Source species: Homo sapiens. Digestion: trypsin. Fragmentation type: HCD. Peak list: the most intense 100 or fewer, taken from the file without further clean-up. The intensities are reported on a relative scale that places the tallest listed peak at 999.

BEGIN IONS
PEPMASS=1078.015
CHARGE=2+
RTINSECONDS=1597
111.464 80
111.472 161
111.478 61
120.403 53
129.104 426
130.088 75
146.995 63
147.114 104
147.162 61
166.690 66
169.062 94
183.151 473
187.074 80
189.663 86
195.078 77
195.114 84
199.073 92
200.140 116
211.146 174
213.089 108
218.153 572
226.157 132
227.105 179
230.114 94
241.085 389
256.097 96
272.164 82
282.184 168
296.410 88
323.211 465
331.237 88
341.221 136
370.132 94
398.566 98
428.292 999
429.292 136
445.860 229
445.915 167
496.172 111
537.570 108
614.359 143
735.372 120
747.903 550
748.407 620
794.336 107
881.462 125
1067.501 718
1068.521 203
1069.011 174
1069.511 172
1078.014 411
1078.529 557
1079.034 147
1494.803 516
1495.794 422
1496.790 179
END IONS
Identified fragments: 129.104 [y1-18] | 130.088 [y1-17] | 147.114 [y1] | 200.140 [y2-18] | 218.153 [y2] | 241.085 [b2-18] | 282.184 [internal PIA] | 323.211 [internal PPK] | 331.237 [y3] | 370.132 [b3-18] | 428.292 [y4] | 429.292 [y4 isotope] | 614.359 [y6] | 747.903 [y14^2+] | 748.407 [y14^2+ isotope] | 1078.014 [precursor^2+] | 1494.803 [y14] | 1495.794 [y14 isotope] | 1496.790 [y14 2nd isotope]
Candidates, best first:
1. EEEGSEPPKAETQEGEPIAK: 0.90
Mods: none
Formula: C90H143N23O38
Matched intensity: 53%
Protein: Peptidyl-prolyl cis-trans isomerase E (PPIE, Q9UNP9)
Location: 115-134
Stretches of unproven order: E1-E6, P7-E14, G15-E16